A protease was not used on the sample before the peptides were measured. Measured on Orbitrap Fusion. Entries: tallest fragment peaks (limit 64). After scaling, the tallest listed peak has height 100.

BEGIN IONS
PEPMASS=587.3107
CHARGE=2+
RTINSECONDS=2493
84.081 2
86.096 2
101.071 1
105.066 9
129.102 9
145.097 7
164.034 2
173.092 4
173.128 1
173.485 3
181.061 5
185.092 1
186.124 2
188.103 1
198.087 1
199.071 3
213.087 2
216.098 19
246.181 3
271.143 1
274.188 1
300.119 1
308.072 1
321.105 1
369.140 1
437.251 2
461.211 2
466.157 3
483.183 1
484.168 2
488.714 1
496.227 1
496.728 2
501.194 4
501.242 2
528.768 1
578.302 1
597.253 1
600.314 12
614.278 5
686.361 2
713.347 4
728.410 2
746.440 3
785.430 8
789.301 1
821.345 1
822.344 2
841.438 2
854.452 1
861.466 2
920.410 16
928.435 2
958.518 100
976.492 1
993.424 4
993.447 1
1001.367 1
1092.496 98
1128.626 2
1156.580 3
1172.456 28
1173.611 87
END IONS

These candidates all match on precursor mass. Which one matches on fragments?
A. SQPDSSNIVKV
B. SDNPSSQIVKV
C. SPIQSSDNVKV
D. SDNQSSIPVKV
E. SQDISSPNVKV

A.

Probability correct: 99%
Fragment annotation:
- 84.081: imm K-NH3
- 86.096: imm L/I
- 101.071: imm Q
- 188.103: a2
- 198.087: b2-H2O
- 199.071: b2-NH3
- 216.098: b2
- 246.181: y2
- 300.119: internal-PDS
- 501.194: internal-PDSSN
- 528.768: b10++
- 578.302: parent-H2O++
- 614.278: internal-PDSSNI
- 746.440: y7
- 861.466: y8
- 928.435: b9
- 958.518: y9
- 1173.611: parent